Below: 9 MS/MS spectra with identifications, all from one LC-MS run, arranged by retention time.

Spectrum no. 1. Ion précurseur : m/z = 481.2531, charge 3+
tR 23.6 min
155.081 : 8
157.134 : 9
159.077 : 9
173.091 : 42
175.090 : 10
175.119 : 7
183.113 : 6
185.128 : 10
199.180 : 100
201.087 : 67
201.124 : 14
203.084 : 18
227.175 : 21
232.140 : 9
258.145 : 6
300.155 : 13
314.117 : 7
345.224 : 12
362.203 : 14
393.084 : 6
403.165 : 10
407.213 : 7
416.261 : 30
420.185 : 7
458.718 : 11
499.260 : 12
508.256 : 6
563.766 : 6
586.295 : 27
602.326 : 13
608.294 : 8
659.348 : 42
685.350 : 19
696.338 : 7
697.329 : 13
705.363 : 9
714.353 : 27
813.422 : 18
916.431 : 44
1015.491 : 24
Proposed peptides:
1. LIAEVCVQSHSQK (99%)
Formula: C61H104N18O20S | Calculated mass: 1440.7395 Da
Fragment matches:
155.081 : 8 ?
157.134 : 9 int(IA-CO)
159.077 : 9 ?
173.091 : 42 y3-NH3^2
175.090 : 10 int(VC-CO)
175.119 : 7 ?
183.113 : 6 ?
185.128 : 10 int(IA)
199.180 : 100 a2
201.087 : 67 int(AE)
201.124 : 14 ?
203.084 : 18 int(VC)
227.175 : 21 b2
232.140 : 9 ?
258.145 : 6 y2-NH3
300.155 : 13 int(AEV)
314.117 : 7 ?
345.224 : 12 ?
362.203 : 14 y3
393.084 : 6 ?
403.165 : 10 int(AEVC)
407.213 : 7 y7^2
416.261 : 30 ?
420.185 : 7 ?
458.718 : 11 y8^2
499.260 : 12 y4
508.256 : 6 y9^2
563.766 : 6 y10-H2O^2
586.295 : 27 y5
602.326 : 13 ?
608.294 : 8 y11^2
659.348 : 42 ?
685.350 : 19 ?
696.338 : 7 y6-H2O
697.329 : 13 y6-NH3
705.363 : 9 ?
714.353 : 27 y6
813.422 : 18 y7
916.431 : 44 y8
1015.491 : 24 y9

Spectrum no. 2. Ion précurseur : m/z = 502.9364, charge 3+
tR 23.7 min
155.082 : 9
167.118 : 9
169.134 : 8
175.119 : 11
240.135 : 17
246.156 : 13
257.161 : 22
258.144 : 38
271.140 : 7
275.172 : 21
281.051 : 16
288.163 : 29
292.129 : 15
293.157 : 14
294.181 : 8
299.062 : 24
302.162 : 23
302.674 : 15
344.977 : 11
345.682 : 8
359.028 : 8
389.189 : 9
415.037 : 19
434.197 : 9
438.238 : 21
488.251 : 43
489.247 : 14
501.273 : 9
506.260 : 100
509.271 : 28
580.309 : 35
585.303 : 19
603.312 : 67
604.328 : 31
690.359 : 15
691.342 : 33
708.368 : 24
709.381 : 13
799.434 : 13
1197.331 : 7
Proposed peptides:
1. KEFTPPVQAAYQK (99%)
Formula: C70H107N17O20 | Calculated mass: 1505.7878 Da
Fragment matches:
155.082 : 9 ?
167.118 : 9 ?
169.134 : 8 ?
175.119 : 11 ?
240.135 : 17 b2-H2O
246.156 : 13 ?
257.161 : 22 y2-H2O
258.144 : 38 b2
271.140 : 7 int(QAA)
275.172 : 21 y2
281.051 : 16 ?
288.163 : 29 ?
292.129 : 15 int(YQ)
293.157 : 14 b5-H2O^2
294.181 : 8 int(PPV)
299.062 : 24 ?
302.162 : 23 b5^2
302.674 : 15 ?
344.977 : 11 ?
345.682 : 8 ?
359.028 : 8 ?
389.189 : 9 ?
415.037 : 19 ?
434.197 : 9 ?
438.238 : 21 y3
488.251 : 43 b4-H2O
489.247 : 14 ?
501.273 : 9 y9^2
506.260 : 100 b4
509.271 : 28 y4
580.309 : 35 y5
585.303 : 19 b5-H2O
603.312 : 67 b5
604.328 : 31 ?
690.359 : 15 ?
691.342 : 33 y6-NH3
708.368 : 24 y6
709.381 : 13 ?
799.434 : 13 b7
1197.331 : 7 ?

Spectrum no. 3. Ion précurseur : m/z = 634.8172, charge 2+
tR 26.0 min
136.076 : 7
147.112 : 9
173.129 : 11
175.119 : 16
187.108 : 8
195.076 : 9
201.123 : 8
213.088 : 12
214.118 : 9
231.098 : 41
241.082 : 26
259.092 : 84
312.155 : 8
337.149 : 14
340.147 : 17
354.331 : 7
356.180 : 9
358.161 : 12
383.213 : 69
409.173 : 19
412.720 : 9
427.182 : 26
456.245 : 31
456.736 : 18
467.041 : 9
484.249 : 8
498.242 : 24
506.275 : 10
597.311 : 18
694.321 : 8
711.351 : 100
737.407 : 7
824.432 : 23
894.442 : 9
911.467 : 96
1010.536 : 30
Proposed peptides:
1. EEVSINVDHAR (99%)
Formula: C52H85N17O20 | Calculated mass: 1267.6157 Da
Fragment matches:
136.076 : 7 ?
147.112 : 9 ?
173.129 : 11 int(SI-CO)
175.119 : 16 y1
187.108 : 8 int(VS)
195.076 : 9 ?
201.123 : 8 int(SI)
213.088 : 12 ?
214.118 : 9 int(NV)
231.098 : 41 a2
241.082 : 26 b2-H2O
259.092 : 84 b2
312.155 : 8 ?
337.149 : 14 ?
340.147 : 17 b3-H2O
354.331 : 7 ?
356.180 : 9 y6^2
358.161 : 12 b3
383.213 : 69 y3
409.173 : 19 ?
412.720 : 9 y7^2
427.182 : 26 b4-H2O
456.245 : 31 y8^2
456.736 : 18 ?
467.041 : 9 ?
484.249 : 8 ?
498.242 : 24 y4
506.275 : 10 ?
597.311 : 18 y5
694.321 : 8 y6-NH3
711.351 : 100 y6
737.407 : 7 ?
824.432 : 23 y7
894.442 : 9 y8-NH3
911.467 : 96 y8
1010.536 : 30 y9

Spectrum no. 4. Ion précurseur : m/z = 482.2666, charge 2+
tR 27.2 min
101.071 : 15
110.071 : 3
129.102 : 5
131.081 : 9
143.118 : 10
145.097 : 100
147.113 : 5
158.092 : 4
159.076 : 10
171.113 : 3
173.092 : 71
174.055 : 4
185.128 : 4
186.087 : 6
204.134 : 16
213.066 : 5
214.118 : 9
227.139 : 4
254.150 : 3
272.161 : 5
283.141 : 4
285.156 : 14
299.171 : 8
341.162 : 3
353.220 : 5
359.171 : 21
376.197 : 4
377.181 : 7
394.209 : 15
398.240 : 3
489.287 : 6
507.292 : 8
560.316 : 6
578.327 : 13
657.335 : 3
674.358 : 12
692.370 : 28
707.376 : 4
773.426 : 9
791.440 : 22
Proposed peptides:
1. TAVNALW(+3.99)GK (90%)
Formula: C43H70N12O13 | Calculated mass: 962.5185 Da
Fragment matches:
101.071 : 15 ?
110.071 : 3 ?
129.102 : 5 y1-H2O
131.081 : 9 ?
143.118 : 10 int(AV-CO)
145.097 : 100 a2
147.113 : 5 y1
158.092 : 4 int(NA-CO)
159.076 : 10 ?
171.113 : 3 int(AV)
173.092 : 71 b2
174.055 : 4 ?
185.128 : 4 int(AL)
186.087 : 6 int(NA)
204.134 : 16 y2
213.066 : 5 ?
214.118 : 9 int(VN)
227.139 : 4 ?
254.150 : 3 y4^2
272.161 : 5 b3
283.141 : 4 ?
285.156 : 14 int(AVN)
299.171 : 8 int(NAL)
341.162 : 3 ?
353.220 : 5 ?
359.171 : 21 ?
376.197 : 4 y3-H2O
377.181 : 7 y3-NH3
394.209 : 15 y3
398.240 : 3 int(VNAL)
489.287 : 6 ?
507.292 : 8 y4
560.316 : 6 ?
578.327 : 13 y5
657.335 : 3 ?
674.358 : 12 ?
692.370 : 28 y6
707.376 : 4 ?
773.426 : 9 ?
791.440 : 22 y7

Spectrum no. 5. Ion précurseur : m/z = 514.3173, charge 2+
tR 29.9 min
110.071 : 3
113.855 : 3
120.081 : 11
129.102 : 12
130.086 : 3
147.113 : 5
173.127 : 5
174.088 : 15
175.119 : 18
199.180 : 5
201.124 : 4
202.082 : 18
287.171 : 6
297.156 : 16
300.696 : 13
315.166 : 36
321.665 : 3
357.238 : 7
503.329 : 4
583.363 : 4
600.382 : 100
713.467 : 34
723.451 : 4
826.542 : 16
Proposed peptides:
1. NSLLPSLKR (99%)
Formula: C45H82N14O13 | Calculated mass: 1026.6186 Da
Fragment matches:
110.071 : 3 ?
113.855 : 3 ?
120.081 : 11 ?
129.102 : 12 ?
130.086 : 3 ?
147.113 : 5 ?
173.127 : 5 int(SL-CO)
174.088 : 15 a2
175.119 : 18 y1
199.180 : 5 ?
201.124 : 4 int(SL)
202.082 : 18 b2
287.171 : 6 a3
297.156 : 16 b3-H2O
300.696 : 13 y5^2
315.166 : 36 b3
321.665 : 3 ?
357.238 : 7 y6^2
503.329 : 4 y4
583.363 : 4 ?
600.382 : 100 y5
713.467 : 34 y6
723.451 : 4 ?
826.542 : 16 ?

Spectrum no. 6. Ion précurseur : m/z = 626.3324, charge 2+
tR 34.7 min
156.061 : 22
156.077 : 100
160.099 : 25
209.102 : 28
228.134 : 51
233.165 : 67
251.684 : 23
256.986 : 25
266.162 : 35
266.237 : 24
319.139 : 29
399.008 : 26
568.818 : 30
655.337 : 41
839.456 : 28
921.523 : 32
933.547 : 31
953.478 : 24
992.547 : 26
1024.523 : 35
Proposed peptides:
1. AGVANALAHKYH (99%)
Formula: C56H86N18O15 | Calculated mass: 1250.6520 Da
Fragment matches:
156.061 : 22 ?
156.077 : 100 y1
160.099 : 25 ?
209.102 : 28 int(AH)
228.134 : 51 b3
233.165 : 67 ?
251.684 : 23 ?
256.986 : 25 ?
266.162 : 35 int(HK)
266.237 : 24 ?
319.139 : 29 y2
399.008 : 26 ?
568.818 : 30 ?
655.337 : 41 y5
839.456 : 28 y7
921.523 : 32 ?
933.547 : 31 ?
953.478 : 24 y8
992.547 : 26 ?
1024.523 : 35 y9

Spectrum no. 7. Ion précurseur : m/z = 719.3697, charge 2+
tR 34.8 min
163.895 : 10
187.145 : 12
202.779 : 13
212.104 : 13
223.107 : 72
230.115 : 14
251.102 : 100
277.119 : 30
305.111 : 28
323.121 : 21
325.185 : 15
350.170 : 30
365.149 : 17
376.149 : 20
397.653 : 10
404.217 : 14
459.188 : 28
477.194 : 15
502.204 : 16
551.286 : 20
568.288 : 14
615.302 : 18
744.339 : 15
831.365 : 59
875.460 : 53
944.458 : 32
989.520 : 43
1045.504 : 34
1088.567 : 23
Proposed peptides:
1. SYVVNPNIFGEAK (99%)
Formula: C66H100N16O20 | Calculated mass: 1436.7300 Da
Fragment matches:
163.895 : 10 ?
187.145 : 12 ?
202.779 : 13 ?
212.104 : 13 int(NP)
223.107 : 72 a2
230.115 : 14 ?
251.102 : 100 b2
277.119 : 30 ?
305.111 : 28 ?
323.121 : 21 ?
325.185 : 15 int(PNI)
350.170 : 30 b3
365.149 : 17 ?
376.149 : 20 ?
397.653 : 10 ?
404.217 : 14 y4
459.188 : 28 ?
477.194 : 15 ?
502.204 : 16 ?
551.286 : 20 y5
568.288 : 14 ?
615.302 : 18 ?
744.339 : 15 ?
831.365 : 59 ?
875.460 : 53 y8
944.458 : 32 ?
989.520 : 43 y9
1045.504 : 34 ?
1088.567 : 23 y10

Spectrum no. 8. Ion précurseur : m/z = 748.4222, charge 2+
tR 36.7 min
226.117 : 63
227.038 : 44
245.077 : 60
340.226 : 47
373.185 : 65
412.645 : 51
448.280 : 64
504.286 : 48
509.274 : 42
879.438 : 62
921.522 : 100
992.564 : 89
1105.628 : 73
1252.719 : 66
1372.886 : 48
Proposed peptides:
1. DKFLASVSTVLTSK (90%)
Formula: C67H114N16O22 | Calculated mass: 1494.8294 Da
Fragment matches:
226.117 : 63 b2-H2O
227.038 : 44 ?
245.077 : 60 ?
340.226 : 47 ?
373.185 : 65 b3-H2O
412.645 : 51 ?
448.280 : 64 y4
504.286 : 48 b4
509.274 : 42 ?
879.438 : 62 ?
921.522 : 100 y9
992.564 : 89 y10
1105.628 : 73 y11
1252.719 : 66 y12
1372.886 : 48 ?

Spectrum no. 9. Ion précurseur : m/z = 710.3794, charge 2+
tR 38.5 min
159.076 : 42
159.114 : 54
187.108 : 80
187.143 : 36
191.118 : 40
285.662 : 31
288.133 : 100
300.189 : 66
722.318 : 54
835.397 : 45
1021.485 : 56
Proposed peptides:
1. SVLVSVLSACGQEK (90%)
Formula: C60H106N16O21S | Calculated mass: 1418.7439 Da
Fragment matches:
159.076 : 42 int(SA)
159.114 : 54 a2
187.108 : 80 b2
187.143 : 36 ?
191.118 : 40 ?
285.662 : 31 ?
288.133 : 100 ?
300.189 : 66 b3
722.318 : 54 y7
835.397 : 45 y8
1021.485 : 56 y10

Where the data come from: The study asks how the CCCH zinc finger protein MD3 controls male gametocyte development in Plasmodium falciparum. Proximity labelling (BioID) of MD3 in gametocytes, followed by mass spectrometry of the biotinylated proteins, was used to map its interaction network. Sample details: organism: Plasmodium falciparum. The protease used was trypsin. Fragment ions were generated by HCD.